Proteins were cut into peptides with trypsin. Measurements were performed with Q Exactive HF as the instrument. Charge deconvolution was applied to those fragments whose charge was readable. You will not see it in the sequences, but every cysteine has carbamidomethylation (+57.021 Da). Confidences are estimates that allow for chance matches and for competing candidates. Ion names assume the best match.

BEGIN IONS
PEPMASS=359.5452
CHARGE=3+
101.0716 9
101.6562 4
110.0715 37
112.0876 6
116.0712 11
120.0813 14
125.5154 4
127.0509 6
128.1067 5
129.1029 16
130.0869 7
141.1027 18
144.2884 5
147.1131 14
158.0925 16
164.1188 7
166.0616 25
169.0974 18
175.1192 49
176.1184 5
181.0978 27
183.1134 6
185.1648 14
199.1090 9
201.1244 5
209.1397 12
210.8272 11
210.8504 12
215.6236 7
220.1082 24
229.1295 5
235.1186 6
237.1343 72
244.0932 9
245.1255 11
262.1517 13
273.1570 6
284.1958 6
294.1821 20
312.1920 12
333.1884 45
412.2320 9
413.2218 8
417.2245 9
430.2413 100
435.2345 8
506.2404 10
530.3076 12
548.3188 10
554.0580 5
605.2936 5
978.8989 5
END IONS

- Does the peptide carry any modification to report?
  None to report.

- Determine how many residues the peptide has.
  10 residues in total.

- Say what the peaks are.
  y4 at 430.24 | b2 at 237.13 | y1 at 175.12 | y3 at 333.19 | immonium H at 110.07 | int. PT-H2O at 181.10 | int. PTL-H2O at 294.18 | int. PA at 169.10 | int. PA-CO at 141.10 | y1-NH3 at 158.09 | y2 at 262.15 | int. PTL at 312.19 | a2 at 209.14 | b5-H2O at 530.31 | y2-NH3 at 245.13 | b5 at 548.32 | int. PT at 199.11 | b4-H2O at 417.22 | y4-H2O at 412.23 | b4 at 435.23 | y4(2+) at 215.62 | immonium R-NH3 at 112.09 | int. HP at 235.12

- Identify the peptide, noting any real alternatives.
  VHPTLVPASR (99%)

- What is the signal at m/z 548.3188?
  m/z 548.3188: b5, the first 5 residues (VHPTL), charge 1+.

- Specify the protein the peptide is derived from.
  Homoserine dehydrogenase (thrA, Q0K9F8), residues 263 to 272.

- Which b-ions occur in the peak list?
  b2, b4 and b5.

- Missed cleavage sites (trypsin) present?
  No missed sites.